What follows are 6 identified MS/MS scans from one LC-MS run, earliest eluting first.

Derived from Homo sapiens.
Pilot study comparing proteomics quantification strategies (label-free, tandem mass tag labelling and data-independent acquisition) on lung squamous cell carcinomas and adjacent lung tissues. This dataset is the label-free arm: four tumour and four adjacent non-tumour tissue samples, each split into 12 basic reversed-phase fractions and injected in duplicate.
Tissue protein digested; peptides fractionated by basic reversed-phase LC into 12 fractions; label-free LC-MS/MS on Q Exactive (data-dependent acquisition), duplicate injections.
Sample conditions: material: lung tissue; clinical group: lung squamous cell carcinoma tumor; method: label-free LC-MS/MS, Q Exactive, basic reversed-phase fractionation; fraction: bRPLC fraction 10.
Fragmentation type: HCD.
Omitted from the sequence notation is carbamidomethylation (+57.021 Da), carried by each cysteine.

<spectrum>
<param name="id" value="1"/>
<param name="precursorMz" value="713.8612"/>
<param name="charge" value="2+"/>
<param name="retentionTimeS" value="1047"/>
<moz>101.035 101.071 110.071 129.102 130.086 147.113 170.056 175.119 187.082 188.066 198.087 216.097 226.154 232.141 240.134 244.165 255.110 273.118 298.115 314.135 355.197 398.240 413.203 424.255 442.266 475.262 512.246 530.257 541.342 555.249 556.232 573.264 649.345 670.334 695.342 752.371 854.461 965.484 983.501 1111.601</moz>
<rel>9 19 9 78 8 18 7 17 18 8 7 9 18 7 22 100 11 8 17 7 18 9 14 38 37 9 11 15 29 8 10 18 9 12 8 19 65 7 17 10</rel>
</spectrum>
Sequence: (carb)-GSQKEPSEVPTPK
Confidence: 0.99
Calculated monoisotopic mass: 1425.7100 Da
Bonds covered: 8 of 12
Protein: High mobility group protein HMG-I/HMG-Y (HMGA1, P17096)
Measured neutral mass: 1425.708 Da
Peak identities: y2 244.165, y1-H2O 129.102, y8 854.461, y4-H2O 424.255, y4 442.266, immonium Q 101.071, y1 147.113, b5 573.264, y2-H2O 226.154, internal KEP 355.197, b3-H2O 298.115, y9 983.501, internal PSEV 413.203, b5-NH3 556.232, y10 1111.601, b1 101.035, internal SQ 216.097, b5-H2O 555.249, b2 188.066, y1-NH3 130.086, internal EPS 314.135, b2-H2O 170.056, internal SQ-H2O 198.087, y9-H2O 965.484

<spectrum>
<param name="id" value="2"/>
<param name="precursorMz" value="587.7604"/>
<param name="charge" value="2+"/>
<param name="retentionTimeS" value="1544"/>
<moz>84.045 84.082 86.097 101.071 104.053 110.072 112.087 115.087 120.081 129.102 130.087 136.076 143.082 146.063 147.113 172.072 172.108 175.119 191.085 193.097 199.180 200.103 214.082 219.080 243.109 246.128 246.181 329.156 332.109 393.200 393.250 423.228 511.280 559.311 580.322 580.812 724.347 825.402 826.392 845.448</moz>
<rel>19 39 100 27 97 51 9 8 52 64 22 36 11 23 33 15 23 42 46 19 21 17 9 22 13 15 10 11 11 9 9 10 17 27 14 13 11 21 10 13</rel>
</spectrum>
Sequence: MSMTTDDFVK
Confidence: 0.99
Calculated monoisotopic mass: 1173.5046 Da
Bonds covered: 6 of 9
Protein: Hydroxysteroid dehydrogenase-like protein 2 (HSDL2, Q6YN16)
Measured neutral mass: 1173.506 Da
Peak identities: immonium M 104.053, y1-H2O 129.102, immonium F 120.081, a2 191.085, immonium K-NH3 84.082, y1 147.113, b2 219.080, y1-NH3 130.087, y7 825.402, b3-H2O 332.109, y6 724.347, y2 246.181, y3 393.250

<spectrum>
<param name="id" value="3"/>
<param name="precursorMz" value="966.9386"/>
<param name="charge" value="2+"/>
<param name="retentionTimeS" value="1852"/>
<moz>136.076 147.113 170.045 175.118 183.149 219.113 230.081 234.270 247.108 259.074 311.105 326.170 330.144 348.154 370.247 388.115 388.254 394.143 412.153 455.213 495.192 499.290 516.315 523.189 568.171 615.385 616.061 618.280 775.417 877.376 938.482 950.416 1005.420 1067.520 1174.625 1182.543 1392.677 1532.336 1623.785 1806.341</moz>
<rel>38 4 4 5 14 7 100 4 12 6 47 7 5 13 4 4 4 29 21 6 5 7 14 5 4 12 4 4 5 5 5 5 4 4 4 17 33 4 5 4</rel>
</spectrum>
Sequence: YM(ox)TEPIDEYCVQQLK
Confidence: 0.99
Calculated monoisotopic mass: 1931.8645 Da
Bonds covered: 11 of 14
Measured neutral mass: 1931.863 Da
Peak identities: b2 311.105, immonium Y 136.076, y11 1392.677, b3-H2O 394.143, b3 412.153, y9 1182.543, y4 516.315, b3-CH4SO 348.154, b2-CH4SO 247.108, y5 615.385, y4-NH3 499.290, internal PID 326.170, internal EPID 455.213, y7 938.482, b4-H2O 523.189, y6 775.417, y1 147.113, y8 1067.520, internal DEYC 568.171, internal PIDEY 618.280, y3 388.254, y3-H2O 370.247

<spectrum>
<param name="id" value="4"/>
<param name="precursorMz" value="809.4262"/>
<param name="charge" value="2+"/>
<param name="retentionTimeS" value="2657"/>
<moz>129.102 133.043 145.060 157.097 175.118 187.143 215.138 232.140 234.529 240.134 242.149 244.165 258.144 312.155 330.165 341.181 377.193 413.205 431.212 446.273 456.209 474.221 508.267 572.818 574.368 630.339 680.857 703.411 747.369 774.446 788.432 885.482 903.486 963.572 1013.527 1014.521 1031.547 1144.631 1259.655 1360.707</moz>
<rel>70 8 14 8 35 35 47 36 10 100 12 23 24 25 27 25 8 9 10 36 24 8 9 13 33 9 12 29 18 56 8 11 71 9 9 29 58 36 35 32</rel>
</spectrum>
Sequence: (carb)-TLTDLQEAEKTIGR
Confidence: 0.99
Calculated monoisotopic mass: 1616.8370 Da
Bonds covered: 12 of 13
Protein: Protein phosphatase 1 regulatory subunit 12A (PPP1R12A, O14974)
Measured neutral mass: 1616.838 Da
Peak identities: b2-H2O 240.134, y8 903.486, y9 1031.547, y7 774.446, internal LT 215.138, y2 232.140, y10 1144.631, y4 446.273, internal LT-CO 187.143, y1 175.118, y11 1259.655, y5 574.368, y12 1360.707, y9-NH3 1014.521, y6 703.411, internal LTD 330.165, b3-H2O 341.181, internal LTD-H2O 312.155, b4-H2O 456.209, b2 258.144, b1 145.060, y10(2+) 572.818, y12(2+) 680.857, internal LQ 242.149, y8-H2O 885.482, y9-H2O 1013.527, y11(2+) 630.339, b4 474.221

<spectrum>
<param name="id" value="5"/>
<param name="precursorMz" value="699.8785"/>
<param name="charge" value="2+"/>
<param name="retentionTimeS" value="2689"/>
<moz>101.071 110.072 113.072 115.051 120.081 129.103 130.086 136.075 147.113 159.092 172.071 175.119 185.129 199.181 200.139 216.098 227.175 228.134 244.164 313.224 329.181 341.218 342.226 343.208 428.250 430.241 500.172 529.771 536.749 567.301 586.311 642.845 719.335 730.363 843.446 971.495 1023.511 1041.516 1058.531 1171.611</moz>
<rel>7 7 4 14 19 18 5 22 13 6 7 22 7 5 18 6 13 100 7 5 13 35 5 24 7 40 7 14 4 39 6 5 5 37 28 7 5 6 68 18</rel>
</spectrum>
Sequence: (carb)-ALLSQLYHSPAR
Confidence: 0.99
Calculated monoisotopic mass: 1397.7415 Da
Bonds covered: 10 of 11
Protein: ELAV-like protein 1 (ELAVL1, Q15717)
Measured neutral mass: 1397.742 Da
Peak identities: b2 228.134, y9 1058.531, y4 430.241, y5 567.301, y6 730.363, b3 341.218, y7 843.446, y3 343.208, immonium Y 136.075, y1 175.119, a2 200.139, y10 1171.611, b1 115.051, y9(2+) 529.771, internal LSQ 329.181, internal LL 227.175, immonium H 110.072, y8 971.495, immonium Q 101.071, b4 428.250, y10(2+) 586.311, internal SQ 216.098, y9-NH3 1041.516, a3 313.224, internal LL-CO 199.181

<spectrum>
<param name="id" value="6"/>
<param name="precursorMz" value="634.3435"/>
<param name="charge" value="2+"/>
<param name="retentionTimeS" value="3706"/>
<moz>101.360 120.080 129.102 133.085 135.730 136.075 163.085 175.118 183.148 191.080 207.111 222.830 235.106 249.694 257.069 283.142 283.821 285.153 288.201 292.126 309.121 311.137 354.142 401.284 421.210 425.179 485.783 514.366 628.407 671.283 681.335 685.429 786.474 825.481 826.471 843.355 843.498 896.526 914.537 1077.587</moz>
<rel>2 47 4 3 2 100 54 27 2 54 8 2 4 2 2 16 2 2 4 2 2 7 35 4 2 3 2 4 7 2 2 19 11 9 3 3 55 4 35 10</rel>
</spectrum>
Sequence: (carb)-FYAGTGNLLLR
Confidence: 0.99
Calculated monoisotopic mass: 1266.6721 Da
Bonds covered: 10 of 10
Protein: Coatomer subunit alpha (COPA, P53621)
Measured neutral mass: 1266.672 Da
Peak identities: immonium Y 136.075, y8 843.498, a1 163.085, b1 191.080, immonium F 120.080, y9 914.537, b2 354.142, y1 175.118, y6 685.429, y7 786.474, y10 1077.587, y8-H2O 825.481, internal YA-CO 207.111, y5 628.407, y2 288.201, y9-H2O 896.526, internal YA 235.106, y4 514.366, y3 401.284, y8-NH3 826.471, b3 425.179, internal GNL 285.153, internal YAG 292.126